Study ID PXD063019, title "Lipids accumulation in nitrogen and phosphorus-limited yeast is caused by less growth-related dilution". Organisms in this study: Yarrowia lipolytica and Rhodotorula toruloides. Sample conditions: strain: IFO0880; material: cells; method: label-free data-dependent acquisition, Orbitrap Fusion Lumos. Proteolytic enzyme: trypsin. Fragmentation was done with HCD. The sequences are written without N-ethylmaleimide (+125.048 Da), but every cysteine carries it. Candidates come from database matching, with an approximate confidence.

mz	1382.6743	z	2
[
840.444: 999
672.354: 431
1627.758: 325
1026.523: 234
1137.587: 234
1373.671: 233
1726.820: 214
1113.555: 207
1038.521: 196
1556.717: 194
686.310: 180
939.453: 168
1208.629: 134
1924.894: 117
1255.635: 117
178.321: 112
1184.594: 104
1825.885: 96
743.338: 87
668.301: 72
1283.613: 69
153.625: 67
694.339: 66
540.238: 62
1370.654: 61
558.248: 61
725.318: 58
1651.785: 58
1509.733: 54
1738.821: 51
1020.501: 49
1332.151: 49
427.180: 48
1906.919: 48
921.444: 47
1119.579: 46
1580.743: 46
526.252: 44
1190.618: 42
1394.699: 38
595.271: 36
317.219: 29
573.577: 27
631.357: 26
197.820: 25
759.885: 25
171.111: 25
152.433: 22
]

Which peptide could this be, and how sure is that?
TPSGSQQGPVVVAGEDAASWPAPEEAVK - firm, 99%

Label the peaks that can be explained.
- 171.111: a2
- 317.219: y3
- 427.180: APEE internal
- 526.252: PEEAV internal
- 540.238: b6-H2O
- 558.248: b6
- 595.271: PAPEEA internal
- 668.301: b7-H2O
- 672.354: y6
- 686.310: b7
- 725.318: b8-H2O
- 743.338: b8
- 840.444: y8
- 921.444: b10-H2O
- 939.453: b10
- 1020.501: b11-H2O
- 1026.523: y9
- 1038.521: b11
- 1113.555: y10
- 1119.579: b12-H2O
- 1137.587: b12
- 1184.594: y11
- 1190.618: b13-H2O
- 1208.629: b13
- 1255.635: y12
- 1283.613: y26^2
- 1332.151: y27^2
- 1370.654: y13
- 1373.671: prec-H2O^2
- 1394.699: b15
- 1509.733: b16
- 1556.717: y15
- 1580.743: b17
- 1627.758: y16
- 1651.785: b18
- 1726.820: y17
- 1738.821: b19
- 1825.885: y18
- 1924.894: b20

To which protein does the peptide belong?
BY PROTMAP: gi|472584191|gb|EMS21797.1| RNA-binding protein [Rhodosporidium toruloides NP11] (FGENESH: predicted gene_10.115, A0A0K3CL48, Rhodotorula toruloides), residues 353 to 380.

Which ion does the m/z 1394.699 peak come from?
The peak at m/z 1394.699 belongs to b15, i.e. the first 15 residues (TPSGSQQGPVVVAGE), charge 1+.

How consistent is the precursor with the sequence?
The calculated m/z equals 1382.6749; accordingly, the error equals -0.4 ppm.